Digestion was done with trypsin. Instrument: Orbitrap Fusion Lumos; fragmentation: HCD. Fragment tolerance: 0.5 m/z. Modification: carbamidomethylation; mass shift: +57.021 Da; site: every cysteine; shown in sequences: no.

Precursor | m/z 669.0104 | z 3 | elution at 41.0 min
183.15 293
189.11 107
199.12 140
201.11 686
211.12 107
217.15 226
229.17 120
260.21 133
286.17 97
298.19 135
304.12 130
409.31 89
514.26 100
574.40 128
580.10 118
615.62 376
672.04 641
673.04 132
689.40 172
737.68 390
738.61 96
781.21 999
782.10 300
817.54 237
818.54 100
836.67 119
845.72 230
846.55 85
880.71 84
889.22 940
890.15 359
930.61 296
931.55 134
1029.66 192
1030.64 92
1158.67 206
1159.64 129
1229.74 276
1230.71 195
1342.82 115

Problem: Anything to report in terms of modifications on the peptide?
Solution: No reportable modification.

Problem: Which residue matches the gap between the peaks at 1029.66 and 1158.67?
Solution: They sit 129.01 apart, and that matches glutamate (E) (residue mass 129.04).

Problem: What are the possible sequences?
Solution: EVSESMLAEVLKDANELK (secure)

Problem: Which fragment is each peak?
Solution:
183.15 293 ?
189.11 107 ?
199.12 140 ?
201.11 686 a2
211.12 107 b2-18
217.15 226 ?
229.17 120 b2
260.21 133 y2
286.17 97 ?
298.19 135 b3-18
304.12 130 ?
409.31 89 y7^2
514.26 100 b5-18
574.40 128 y5
580.10 118 y10^2
615.62 376 y11^2
672.04 641 y12^2
673.04 132 ?
689.40 172 y6
737.68 390 y13^2
738.61 96 ?
781.21 999 y14^2
782.10 300 ?
817.54 237 y7
818.54 100 y7 13C
836.67 119 y15-18^2
845.72 230 y15^2
846.55 85 ?
880.71 84 ?
889.22 940 y16^2
890.15 359 ?
930.61 296 y8
931.55 134 y8 13C
1029.66 192 y9
1030.64 92 y9 13C
1158.67 206 y10
1159.64 129 y10 13C
1229.74 276 y11
1230.71 195 y11 13C
1342.82 115 y12